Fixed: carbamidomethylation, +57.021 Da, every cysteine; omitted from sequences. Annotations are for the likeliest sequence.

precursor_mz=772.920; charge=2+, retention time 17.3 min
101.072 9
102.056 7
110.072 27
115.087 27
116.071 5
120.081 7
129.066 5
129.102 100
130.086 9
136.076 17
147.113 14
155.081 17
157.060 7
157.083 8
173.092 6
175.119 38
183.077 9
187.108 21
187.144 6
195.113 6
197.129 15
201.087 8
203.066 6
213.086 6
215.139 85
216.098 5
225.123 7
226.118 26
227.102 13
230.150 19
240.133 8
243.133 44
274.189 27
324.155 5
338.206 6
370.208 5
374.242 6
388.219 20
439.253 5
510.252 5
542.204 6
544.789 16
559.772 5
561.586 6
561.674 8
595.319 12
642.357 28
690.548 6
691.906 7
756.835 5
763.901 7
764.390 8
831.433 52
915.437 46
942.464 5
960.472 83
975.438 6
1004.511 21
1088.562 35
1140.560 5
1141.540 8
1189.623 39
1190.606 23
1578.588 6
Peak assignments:
immonium Q: 101.07
a1: 102.06
y1: 175.12
a2: 215.14
b2-H2O: 225.12
TK internal: 230.15
b2: 243.13
y2: 274.19
b3-H2O: 338.21
b4-H2O: 439.25
y9++: 544.79
y10++: 595.32
prec-H2O++: 763.90
prec-NH3++: 764.39
y7: 831.43
y8-H2O: 942.46
y8: 960.47
y9: 1088.56
y10: 1189.62
Top candidate: EILTKESNVQEVR
ID confidence: 99%
Mods: none | Molecular formula: C65H113N19O24 | Theoretical neutral mass: 1543.8206 Da | Neutral mass: 1543.825 Da | Stretches of unproven order: E1-I2, S7-E11

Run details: This one is from Homo sapiens. Experimental condition: material: peripheral blood mononuclear cells; treatment: inflammatory stimulation plus dexamethasone; extract: cytoplasmic proteins. Proteolytic enzyme: trypsin. Fragmentation = HCD.